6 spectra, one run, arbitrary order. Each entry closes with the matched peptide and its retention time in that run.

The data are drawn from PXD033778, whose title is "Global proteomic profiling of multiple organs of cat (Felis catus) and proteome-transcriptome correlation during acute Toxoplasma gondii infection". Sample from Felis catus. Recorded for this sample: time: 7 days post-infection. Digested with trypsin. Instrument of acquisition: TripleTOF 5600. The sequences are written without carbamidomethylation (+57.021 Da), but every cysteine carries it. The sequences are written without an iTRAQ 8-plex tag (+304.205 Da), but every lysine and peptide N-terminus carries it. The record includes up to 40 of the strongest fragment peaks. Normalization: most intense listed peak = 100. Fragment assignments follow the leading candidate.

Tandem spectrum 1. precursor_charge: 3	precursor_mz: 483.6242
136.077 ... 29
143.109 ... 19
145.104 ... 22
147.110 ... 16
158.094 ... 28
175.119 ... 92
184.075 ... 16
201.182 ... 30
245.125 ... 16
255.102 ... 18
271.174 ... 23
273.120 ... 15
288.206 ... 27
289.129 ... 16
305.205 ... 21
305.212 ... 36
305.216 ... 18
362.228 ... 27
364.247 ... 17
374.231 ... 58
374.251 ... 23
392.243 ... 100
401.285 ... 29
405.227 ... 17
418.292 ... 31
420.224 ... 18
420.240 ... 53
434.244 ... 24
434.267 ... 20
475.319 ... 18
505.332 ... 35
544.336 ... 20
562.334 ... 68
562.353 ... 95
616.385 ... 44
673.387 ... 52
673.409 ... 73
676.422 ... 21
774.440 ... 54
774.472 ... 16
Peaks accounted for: [(158.09, "y(1)-NH3"), (175.12, "y(1)"), (271.17, "y(2)-NH3"), (273.12, "internal GGSA"), (288.21, "y(2)"), (305.21, "intact tag"), (364.25, "a(1)"), (392.24, "b(1)"), (401.29, "y(3)"), (505.33, "b(2)"), (544.34, "b(3)-H2O"), (562.35, "b(3)"), (616.39, "y(6)"), (673.41, "y(7)"), (774.44, "y(8)")]
Candidate: SLGLTGGSAIIR, secure
tR = 31.2 min

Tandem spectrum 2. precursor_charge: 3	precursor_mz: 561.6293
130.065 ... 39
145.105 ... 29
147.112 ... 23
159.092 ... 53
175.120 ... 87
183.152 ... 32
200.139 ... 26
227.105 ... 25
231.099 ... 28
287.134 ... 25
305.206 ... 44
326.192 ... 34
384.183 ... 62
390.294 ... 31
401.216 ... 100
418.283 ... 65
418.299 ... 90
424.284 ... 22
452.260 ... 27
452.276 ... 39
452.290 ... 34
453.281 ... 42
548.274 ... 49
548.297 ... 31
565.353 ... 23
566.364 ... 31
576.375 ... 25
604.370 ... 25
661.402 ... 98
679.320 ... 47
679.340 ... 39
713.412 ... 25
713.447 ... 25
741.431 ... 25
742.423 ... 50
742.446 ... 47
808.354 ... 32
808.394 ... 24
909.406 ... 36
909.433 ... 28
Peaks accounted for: [(159.09, "immonium W"), (175.12, "y(1)"), (287.13, "y(2)-NH3"), (384.18, "y(3)-NH3"), (390.29, "a(1)"), (401.22, "y(3)"), (418.30, "b(1)"), (548.27, "y(4)"), (576.38, "a(2)"), (604.37, "b(2)"), (661.40, "b(3)"), (679.32, "y(5)"), (808.35, "y(6)"), (909.41, "y(7)")]
Candidate: LWGLTEMFPER, secure
tR = 51.6 min

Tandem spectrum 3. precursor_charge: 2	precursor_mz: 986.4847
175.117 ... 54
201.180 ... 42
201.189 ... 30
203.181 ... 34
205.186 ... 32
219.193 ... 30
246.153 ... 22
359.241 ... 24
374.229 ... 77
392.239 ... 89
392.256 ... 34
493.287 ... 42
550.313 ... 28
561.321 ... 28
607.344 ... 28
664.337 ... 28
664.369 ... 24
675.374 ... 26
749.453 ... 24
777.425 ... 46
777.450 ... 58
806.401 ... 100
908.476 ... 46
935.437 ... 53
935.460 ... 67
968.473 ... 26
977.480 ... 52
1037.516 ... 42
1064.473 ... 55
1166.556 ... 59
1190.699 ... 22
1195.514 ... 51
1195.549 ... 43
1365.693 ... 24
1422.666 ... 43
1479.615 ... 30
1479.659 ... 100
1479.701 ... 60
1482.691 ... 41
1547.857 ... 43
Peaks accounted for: [(175.12, "y(1)"), (246.15, "y(2)"), (359.24, "y(3)"), (392.24, "b(1)"), (493.29, "b(2)"), (550.31, "b(3)"), (561.32, "y(5)"), (607.34, "b(4)"), (664.37, "b(5)"), (675.37, "y(6)"), (777.45, "b(6)"), (806.40, "y(7)"), (908.48, "b(7)"), (935.44, "y(8)"), (977.48, "prec-H2O++"), (1037.52, "b(8)"), (1064.47, "y(9)"), (1166.56, "b(9)"), (1195.51, "y(10)"), (1422.67, "y(13)"), (1479.66, "y(14)"), (1482.69, "b(12)")]
Candidate: STGGGLMEEMNAMLAR, secure
tR = 46.6 min

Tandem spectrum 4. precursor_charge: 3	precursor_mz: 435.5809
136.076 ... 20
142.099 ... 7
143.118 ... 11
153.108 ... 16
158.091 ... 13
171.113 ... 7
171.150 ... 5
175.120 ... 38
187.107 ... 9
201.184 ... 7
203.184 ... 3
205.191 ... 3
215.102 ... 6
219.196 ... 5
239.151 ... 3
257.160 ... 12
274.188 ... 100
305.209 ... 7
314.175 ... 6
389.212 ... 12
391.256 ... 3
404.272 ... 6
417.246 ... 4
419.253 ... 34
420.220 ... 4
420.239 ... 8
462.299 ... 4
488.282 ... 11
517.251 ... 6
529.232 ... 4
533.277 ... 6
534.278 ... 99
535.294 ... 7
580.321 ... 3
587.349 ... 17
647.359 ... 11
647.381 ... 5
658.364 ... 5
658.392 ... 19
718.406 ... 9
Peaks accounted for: [(143.12, "internal AV-CO"), (158.09, "y(1)-NH3"), (171.11, "internal AV"), (175.12, "y(1)"), (187.11, "internal VD-CO"), (215.10, "internal VD"), (257.16, "y(2)-NH3"), (274.19, "y(2)"), (389.21, "y(3)"), (391.26, "a(1)"), (419.25, "b(1)"), (488.28, "y(4)"), (517.25, "b(2)-NH3"), (534.28, "b(2)"), (587.35, "y(5)"), (647.36, "b(3)"), (658.39, "y(6)"), (718.41, "b(4)")]
Candidate: NDLAVVDVR, secure
tR = 26.7 min

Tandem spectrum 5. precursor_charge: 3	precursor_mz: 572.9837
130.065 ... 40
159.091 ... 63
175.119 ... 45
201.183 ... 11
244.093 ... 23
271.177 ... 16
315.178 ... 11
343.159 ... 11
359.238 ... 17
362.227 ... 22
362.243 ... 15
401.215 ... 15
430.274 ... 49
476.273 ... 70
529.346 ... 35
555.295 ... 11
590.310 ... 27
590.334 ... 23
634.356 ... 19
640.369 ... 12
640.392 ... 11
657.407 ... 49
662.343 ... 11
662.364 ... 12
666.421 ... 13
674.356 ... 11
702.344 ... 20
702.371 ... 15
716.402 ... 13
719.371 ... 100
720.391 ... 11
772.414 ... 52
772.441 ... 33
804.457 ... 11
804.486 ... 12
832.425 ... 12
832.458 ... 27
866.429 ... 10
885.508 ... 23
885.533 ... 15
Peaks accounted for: [(159.09, "immonium W"), (175.12, "y(1)"), (244.09, "internal DQ"), (271.18, "y(2)-NH3"), (343.16, "internal DQV"), (359.24, "y(3)"), (362.23, "b(1)"), (430.27, "y(4)"), (476.27, "b(2)"), (529.35, "y(5)"), (634.36, "a(3)"), (640.37, "y(6)-NH3"), (657.41, "y(6)"), (662.36, "b(3)"), (702.34, "b(4)-NH3"), (719.37, "b(4)"), (772.44, "y(7)"), (804.46, "a(5)"), (832.46, "b(5)"), (885.51, "y(8)")]
Candidate: GNWGLLDQVAALR, secure
tR = 46.4 min

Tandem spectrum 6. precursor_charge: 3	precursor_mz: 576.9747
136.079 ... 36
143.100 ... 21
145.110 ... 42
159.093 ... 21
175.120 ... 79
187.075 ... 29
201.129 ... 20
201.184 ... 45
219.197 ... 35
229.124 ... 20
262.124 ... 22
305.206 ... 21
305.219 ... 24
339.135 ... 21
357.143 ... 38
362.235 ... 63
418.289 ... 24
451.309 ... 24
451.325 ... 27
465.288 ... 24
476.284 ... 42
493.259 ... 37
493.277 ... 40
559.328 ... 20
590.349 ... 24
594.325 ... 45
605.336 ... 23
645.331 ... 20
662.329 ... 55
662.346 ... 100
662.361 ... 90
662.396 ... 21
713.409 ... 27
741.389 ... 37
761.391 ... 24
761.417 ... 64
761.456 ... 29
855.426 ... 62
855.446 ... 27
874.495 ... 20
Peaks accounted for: [(175.12, "y(1)"), (362.24, "b(1)"), (465.29, "a(2)"), (476.28, "y(4)"), (493.28, "b(2)"), (594.33, "b(3)"), (605.34, "y(5)"), (645.33, "y(6)-NH3"), (662.35, "y(6)"), (741.39, "b(4)"), (761.42, "y(7)"), (855.43, "b(5)"), (874.50, "y(8)")]
Candidate: GMTFNLVGESTIR, secure
tR = 37.4 min